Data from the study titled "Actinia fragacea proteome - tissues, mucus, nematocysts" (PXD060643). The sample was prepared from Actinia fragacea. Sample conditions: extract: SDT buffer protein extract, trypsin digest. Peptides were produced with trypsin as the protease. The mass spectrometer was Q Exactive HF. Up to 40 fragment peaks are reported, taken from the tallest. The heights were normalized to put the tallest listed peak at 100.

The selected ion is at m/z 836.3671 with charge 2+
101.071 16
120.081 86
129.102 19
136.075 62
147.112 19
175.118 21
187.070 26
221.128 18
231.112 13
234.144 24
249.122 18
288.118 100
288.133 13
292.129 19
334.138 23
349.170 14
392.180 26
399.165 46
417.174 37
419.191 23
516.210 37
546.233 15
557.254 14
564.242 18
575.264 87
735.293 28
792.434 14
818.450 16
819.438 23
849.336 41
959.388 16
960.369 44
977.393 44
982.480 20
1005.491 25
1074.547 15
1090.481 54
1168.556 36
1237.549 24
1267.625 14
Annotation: Imm-Q at 101.071, Imm-F at 120.081, y1-H2O at 129.102, y1 at 147.112, b2 at 187.070, internal FT-CO at 221.128, internal FT-H2O at 231.112, y2 at 234.144, internal FT at 249.122, b3 at 334.138, y3 at 349.170, b4-H2O at 417.174, y5-H2O at 557.254, b5-H2O at 564.242, y5 at 575.264, y6 at 735.293, y7 at 849.336, y8-H2O at 959.388, y8-NH3 at 960.369, y8 at 977.393, y9 at 1090.481, y10 at 1237.549
Interpretation: EGFTFIQNC(+57.02)PEDSK 0.99
Modified residues: carbamidomethylation on C9
Elemental formula: C72H106N18O26S
Error: -3.0 ppm
Intensity explained: 57%
Protein match: Heterogeneous nuclear ribonucleoprotein U-like protein 1 (LOC116303734, A0A6P8IS67)
Location: 393-406
Measured neutral mass: 1670.720 Da
Order not fixed by the main ion series: E1-G2, P10-E11